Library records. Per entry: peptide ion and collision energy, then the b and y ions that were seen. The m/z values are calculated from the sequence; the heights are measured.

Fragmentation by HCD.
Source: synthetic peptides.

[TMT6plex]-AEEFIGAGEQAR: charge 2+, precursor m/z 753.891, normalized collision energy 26
175.12;65 y1
246.16;9 y2
301.21;59 b1
374.21;65 y3
430.25;70 b2
503.26;5 y4
559.29;82 b3
560.28;23 y5
631.32;16 y6
688.34;93 y7
706.36;78 b4
801.42;46 y8
819.45;100 b5
876.47;39 b6
947.50;50 b7
948.49;80 y9
1004.53;19 b8
1077.53;57 y10
1133.57;69 b9
1206.57;54 y11
1261.63;23 b10
1332.66;38 b11

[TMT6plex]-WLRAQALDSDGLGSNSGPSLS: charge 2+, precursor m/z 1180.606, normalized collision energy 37
219.13;11 y2
403.22;29 y4
416.25;22 b1
460.24;11 y5
529.33;13 b2
685.43;15 b3
693.37;100 b10++
721.88;31 b11++
778.43;12 b12++
806.94;27 b13++
850.45;18 b14++
884.53;15 b5
907.47;32 b15++
950.99;12 b16++
955.57;9 b6
979.50;19 b17++
1068.65;13 b7
1071.54;9 b19++
1183.68;73 b8
1385.74;38 b10

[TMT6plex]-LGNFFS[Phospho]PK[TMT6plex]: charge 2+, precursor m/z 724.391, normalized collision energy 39
343.25;30 b1
376.28;39 y1
400.28;12 b2
473.33;100 y2
514.32;24 b3
661.39;28 b4
808.46;15 b5

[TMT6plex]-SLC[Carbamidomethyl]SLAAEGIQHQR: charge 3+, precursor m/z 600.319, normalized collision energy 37
175.12;20 y1
220.62;3 y3++
303.18;16 y2
317.20;11 b1
341.19;2 y5++
369.70;6 y6++
430.29;19 b2
434.23;2 y7++
440.24;22 y3
469.74;3 y8++
505.26;1 y9++
568.30;31 y4
590.32;35 b3
677.35;100 b4
681.38;10 y5
738.40;54 y6
790.43;38 b5
861.47;27 b6
867.44;34 y7
932.51;10 b7
938.48;39 y8
1009.52;28 y9
1061.55;4 b8
1118.57;7 b9
1122.60;2 y10
1209.63;2 y11

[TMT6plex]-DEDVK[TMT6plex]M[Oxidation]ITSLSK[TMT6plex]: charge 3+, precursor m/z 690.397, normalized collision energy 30
345.20;61 b1
376.28;61 y1
463.31;42 y2
474.24;14 b2
523.30;39 b5++
576.39;22 y3
589.27;100 b3
596.82;36 b6++
653.36;58 b7++
703.88;28 b8++
740.96;75 y9++
747.40;14 b9++
764.47;47 y5
798.48;11 y10++
803.94;14 b10++
847.46;11 b11++
863.00;8 y11++
877.56;11 y6

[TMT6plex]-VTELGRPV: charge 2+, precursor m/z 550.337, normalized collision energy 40
118.09;8 y1
215.14;100 y2
329.24;41 b1
371.24;11 y3
428.26;8 y4
430.29;19 b2
443.27;84 b6++
491.80;8 b7++
541.35;35 y5
559.33;77 b3
670.39;9 y6
672.41;23 b4
729.43;31 b5
771.44;39 y7

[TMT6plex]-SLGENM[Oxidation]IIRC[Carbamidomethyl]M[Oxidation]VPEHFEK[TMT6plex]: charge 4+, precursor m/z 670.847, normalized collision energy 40
253.16;1 y2++
317.20;8 b1
376.28;47 y1
395.23;31 y4++
430.29;9 b2
459.75;2 y5++
487.31;14 b3
505.32;70 y2
508.27;12 y6++
557.81;2 y7++
616.35;18 b4
630.35;4 b9++
631.33;2 y8++
652.39;100 y3
710.37;8 b10++
730.39;18 b5
783.89;8 b11++
789.45;18 y4
833.42;6 b12++
877.43;6 b6
918.49;7 y5
946.47;4 b14++
990.51;3 b7
1015.54;13 y6

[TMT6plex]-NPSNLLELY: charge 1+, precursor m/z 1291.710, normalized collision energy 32
344.21;68 b1
441.27;6 b2
528.30;16 b3
642.34;60 b4
755.42;76 b5
868.51;62 b6
948.50;8 y8
997.55;100 b7
1110.64;35 b8

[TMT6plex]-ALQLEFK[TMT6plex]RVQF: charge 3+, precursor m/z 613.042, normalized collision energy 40
166.09;8 y1
294.14;4 y2
301.21;58 b1
414.29;58 b2
453.79;15 y5++
527.32;38 y6++
542.35;100 b3
591.85;8 y7++
644.91;19 b7++
648.39;12 y8++
655.43;38 b4
712.42;8 y9++
768.96;38 y10++
784.48;38 b5
906.57;8 y5
1182.68;12 y7
1295.77;8 y8

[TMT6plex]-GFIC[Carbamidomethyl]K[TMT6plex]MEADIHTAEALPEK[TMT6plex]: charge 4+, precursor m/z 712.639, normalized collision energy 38
287.19;1 b1
301.69;5 y3++
376.28;22 y1
434.26;3 b2
505.32;9 y2
532.82;7 b5++
547.34;3 b3
587.65;4 b11+++
598.34;5 b6++
602.37;47 y3
621.33;5 b12+++
645.01;2 b13+++
662.86;7 b7++
688.02;2 b14+++
698.38;4 b8++
707.37;2 b4
715.46;5 y4
755.89;100 b9++
786.49;3 y5
812.44;25 b10++
880.97;2 b11++
915.53;2 y6
986.57;3 y7
1087.62;2 y8
1510.78;2 b9

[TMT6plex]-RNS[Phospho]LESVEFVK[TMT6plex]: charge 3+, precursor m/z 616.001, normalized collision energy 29
238.18;2 y2++
250.66;6 b2++
334.16;19 b3++
376.28;95 y1
386.27;3 b1
455.22;100 b5++
475.34;63 y2
498.74;31 b6++
548.27;14 b7++
612.79;92 b8++
622.41;88 y3
686.33;27 b9++
735.86;14 b10++
751.46;62 y4
850.52;19 y5
909.44;4 b5
937.56;32 y6
1066.60;8 y7
1179.68;4 y8

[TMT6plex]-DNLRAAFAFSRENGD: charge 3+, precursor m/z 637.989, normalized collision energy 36
134.04;26 y1
191.07;31 y2
305.11;9 y3
345.20;68 b1
364.72;100 b4++
400.23;18 b5++
412.68;3 y7++
435.75;23 b6++
459.24;71 b2
509.29;37 b7++
544.81;84 b8++
572.32;46 b3
590.25;8 y5
618.34;92 b9++
661.86;39 b10++
677.28;35 y6
727.36;18 y13++
728.43;4 b4
784.38;78 y14++
804.43;5 b12++
824.35;59 y7
895.39;61 y8
1042.46;37 y9
1088.60;4 b8
1113.50;29 y10
1184.53;34 y11

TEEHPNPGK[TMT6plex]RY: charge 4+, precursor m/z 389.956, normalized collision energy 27
231.10;4 b2
249.10;7 b4++
354.21;6 y7+++
376.73;2 y4++
399.89;10 y8+++
425.26;35 y5++
442.91;5 y9+++
482.28;12 y6++
485.92;11 y10+++
497.20;2 b4
530.81;100 y7++
599.34;6 y8++
849.51;1 y5

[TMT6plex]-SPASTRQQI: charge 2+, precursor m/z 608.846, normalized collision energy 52
132.10;12 y1
260.16;4 y2
317.20;100 b1
415.24;11 b6++
485.29;53 b3
544.32;23 y4
572.32;40 b4
645.37;18 y5
673.37;14 b5
803.44;5 y7
829.47;3 b6
900.49;10 y8